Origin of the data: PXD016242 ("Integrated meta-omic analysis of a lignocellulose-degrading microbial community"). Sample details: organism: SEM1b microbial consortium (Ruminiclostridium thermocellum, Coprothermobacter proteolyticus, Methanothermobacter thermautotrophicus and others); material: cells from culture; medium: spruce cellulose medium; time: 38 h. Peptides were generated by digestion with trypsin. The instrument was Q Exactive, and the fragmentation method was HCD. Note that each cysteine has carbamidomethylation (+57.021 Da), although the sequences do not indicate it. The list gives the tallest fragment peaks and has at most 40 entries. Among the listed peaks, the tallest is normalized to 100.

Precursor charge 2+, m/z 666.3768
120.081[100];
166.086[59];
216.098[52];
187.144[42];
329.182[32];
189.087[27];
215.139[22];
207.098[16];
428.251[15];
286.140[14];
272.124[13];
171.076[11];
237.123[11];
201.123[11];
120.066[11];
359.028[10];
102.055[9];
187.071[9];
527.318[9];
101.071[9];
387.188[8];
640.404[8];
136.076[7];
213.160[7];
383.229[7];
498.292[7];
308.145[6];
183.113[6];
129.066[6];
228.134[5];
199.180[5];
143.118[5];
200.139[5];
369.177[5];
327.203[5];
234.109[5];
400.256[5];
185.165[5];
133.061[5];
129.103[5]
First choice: TNLVVLVGEVTST (99%)
Elemental formula: C58H102N14O21
Calculated monoisotopic mass: 1330.7344 Da
Mass error: +3.5 ppm
Backbone bonds with an ion: 8 of 12
Protein match: S-adenosylmethionine synthase (metK, B5Y952)
Organism: Coprothermobacter proteolyticus
Observed mass: 1330.739 Da
Termini: one end was not made by the enzyme
Labelled peaks:
102.06 y1-H2O+
120.07 y1+
189.09 y2-H2O+
207.10 y2+
216.10 b2+
286.14 int. VGE
308.15 y3+
327.20 int. NLV
329.18 b3+
387.19 int. GEVT
400.26 a4+
428.25 b4+
527.32 b5+
640.40 b6+